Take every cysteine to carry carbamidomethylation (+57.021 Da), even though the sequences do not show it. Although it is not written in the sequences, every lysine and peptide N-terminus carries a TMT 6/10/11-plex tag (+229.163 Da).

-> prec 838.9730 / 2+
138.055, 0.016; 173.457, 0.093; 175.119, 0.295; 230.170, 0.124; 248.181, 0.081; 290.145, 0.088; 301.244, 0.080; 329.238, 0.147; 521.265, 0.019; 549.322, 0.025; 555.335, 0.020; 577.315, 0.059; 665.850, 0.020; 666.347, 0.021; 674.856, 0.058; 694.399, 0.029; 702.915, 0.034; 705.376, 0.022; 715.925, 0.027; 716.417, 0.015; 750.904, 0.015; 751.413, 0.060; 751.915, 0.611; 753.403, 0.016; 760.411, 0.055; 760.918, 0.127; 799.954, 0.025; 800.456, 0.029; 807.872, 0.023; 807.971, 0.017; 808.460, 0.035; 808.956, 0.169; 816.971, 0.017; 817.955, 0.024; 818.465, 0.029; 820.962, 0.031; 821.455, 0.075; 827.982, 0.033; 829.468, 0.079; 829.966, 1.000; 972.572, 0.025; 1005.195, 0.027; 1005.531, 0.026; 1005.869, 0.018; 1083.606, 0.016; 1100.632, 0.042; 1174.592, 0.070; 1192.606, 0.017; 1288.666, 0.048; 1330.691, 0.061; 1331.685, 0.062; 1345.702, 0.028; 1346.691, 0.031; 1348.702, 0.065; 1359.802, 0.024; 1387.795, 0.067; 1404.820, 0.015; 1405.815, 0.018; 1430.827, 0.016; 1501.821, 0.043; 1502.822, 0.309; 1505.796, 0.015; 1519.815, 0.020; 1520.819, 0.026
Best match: VPEQPVKEDR with a sodium ion in place of a proton (+21.982 Da); the site is not settled
Confidence in the match: very likely, 90%
Measured neutral mass: 1675.931 Da
Annotated peaks:
ion	m/z
y1	175.12
tag ion	230.17
y2	290.15
a1	301.24
b1	329.24
a3	549.32
b3	577.32
y9-H2O^2+	665.85
y9-NH3^2+	666.35
y9^2+	674.86
b8^2+	694.40
b4	705.38
b9^2+	751.92
precursor-H2O^2+	829.97
y6	972.57
y7-NH3	1083.61
y7	1100.63
y9-H2O	1330.69
y9-NH3	1331.69
y9	1348.70
a8	1359.80
b8	1387.80
b9	1502.82

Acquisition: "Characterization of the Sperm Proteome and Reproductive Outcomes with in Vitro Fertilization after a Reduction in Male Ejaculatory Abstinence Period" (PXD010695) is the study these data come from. The material is from Homo sapiens. Recorded for this sample: material: sperm from semen; clinical group: normal. Cleaved with trypsin. These are HCD spectra acquired on Orbitrap Fusion.